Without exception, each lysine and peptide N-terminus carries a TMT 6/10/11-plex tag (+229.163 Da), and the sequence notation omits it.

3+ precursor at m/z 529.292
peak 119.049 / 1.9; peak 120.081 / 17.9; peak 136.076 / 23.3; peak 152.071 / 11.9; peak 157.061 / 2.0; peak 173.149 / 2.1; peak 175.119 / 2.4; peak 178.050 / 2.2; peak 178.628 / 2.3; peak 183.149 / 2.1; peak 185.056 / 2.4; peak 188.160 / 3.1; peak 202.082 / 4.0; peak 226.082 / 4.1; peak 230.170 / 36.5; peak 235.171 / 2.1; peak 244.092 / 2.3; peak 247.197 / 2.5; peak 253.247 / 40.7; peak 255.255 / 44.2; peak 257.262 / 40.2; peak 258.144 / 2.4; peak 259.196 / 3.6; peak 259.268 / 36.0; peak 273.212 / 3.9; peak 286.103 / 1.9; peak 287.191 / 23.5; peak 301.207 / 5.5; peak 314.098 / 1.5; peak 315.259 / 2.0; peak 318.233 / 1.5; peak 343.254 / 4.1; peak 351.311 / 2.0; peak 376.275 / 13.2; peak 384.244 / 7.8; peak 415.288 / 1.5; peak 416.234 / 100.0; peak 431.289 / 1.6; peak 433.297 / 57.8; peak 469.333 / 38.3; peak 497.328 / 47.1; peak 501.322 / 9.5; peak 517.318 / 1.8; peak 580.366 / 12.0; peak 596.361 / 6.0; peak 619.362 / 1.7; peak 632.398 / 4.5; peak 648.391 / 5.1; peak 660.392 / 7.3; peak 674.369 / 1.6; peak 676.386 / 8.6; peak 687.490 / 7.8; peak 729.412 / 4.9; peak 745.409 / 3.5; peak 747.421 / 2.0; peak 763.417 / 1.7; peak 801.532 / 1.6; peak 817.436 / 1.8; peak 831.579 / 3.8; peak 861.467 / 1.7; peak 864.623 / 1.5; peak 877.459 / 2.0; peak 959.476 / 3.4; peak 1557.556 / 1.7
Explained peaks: no ion series assigned
Sequence: unknown

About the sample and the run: Sample organism: Lathyrus oleraceus subsp. oleraceus. Proteins were subjected to digestion with trypsin. Instrument | Q Exactive.